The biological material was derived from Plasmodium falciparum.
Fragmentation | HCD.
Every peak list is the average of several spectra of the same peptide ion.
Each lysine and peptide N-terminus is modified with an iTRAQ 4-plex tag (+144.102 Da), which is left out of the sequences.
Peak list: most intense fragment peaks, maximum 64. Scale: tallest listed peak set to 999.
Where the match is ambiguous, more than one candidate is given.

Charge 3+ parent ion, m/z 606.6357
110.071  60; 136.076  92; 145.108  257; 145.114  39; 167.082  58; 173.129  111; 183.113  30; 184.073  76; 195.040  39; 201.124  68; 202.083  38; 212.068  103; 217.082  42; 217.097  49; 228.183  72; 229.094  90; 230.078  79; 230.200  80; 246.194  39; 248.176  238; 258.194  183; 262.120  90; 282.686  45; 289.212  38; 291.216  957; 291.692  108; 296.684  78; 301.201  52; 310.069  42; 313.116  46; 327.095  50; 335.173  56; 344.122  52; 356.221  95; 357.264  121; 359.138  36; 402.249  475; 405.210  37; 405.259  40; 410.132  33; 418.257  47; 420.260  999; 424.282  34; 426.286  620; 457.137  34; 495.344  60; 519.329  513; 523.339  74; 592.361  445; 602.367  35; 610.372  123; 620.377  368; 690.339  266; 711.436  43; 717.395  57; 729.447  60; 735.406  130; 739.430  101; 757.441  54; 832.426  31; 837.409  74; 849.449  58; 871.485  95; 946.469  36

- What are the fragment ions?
  291.216 -> y1 +K, 420.260 -> y2 +E, 519.329 -> y3 +V, 620.377 -> y4 +T, 735.406 -> y5 +D, 849.449 -> y6 +N, 258.194 -> b1 +I, 357.264 -> b2 +V, 402.249 -> y2-H2O, 602.367 -> y4-H2O, 717.395 -> y5-H2O, 832.426 -> y6-NH3, 946.469 -> y7-NH3, 426.286 -> b3-H3PO4, 523.339 -> b4-H3PO4, 610.372 -> b5-H3PO4, 690.339 -> b5-H2O, 757.441 -> b6-H3PO4, 837.409 -> b6-H2O, 871.485 -> b7-H3PO4, 230.200 -> a1, 173.129 -> internal-TV-CO, 183.113 -> internal-TV-H2O, 201.124 -> internal-TV, 202.083 -> internal-ND-CO, 217.082 -> internal-DT, 229.094 -> internal-NN, 230.078 -> internal-ND, 262.120 -> internal-FN, 344.122 -> internal-NND, 145.108 -> whole tag

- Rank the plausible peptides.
  IVS(+79.97)PSFNNDTVEK
Chance of being right: 0.99

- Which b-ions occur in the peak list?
  b1 and b2.

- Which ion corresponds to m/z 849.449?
  Identity of m/z 849.449: y6 - the last 6 residues (NDTVEK), charge 1+.

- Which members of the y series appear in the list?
  y1, y2, y3, y4, y5 and y6.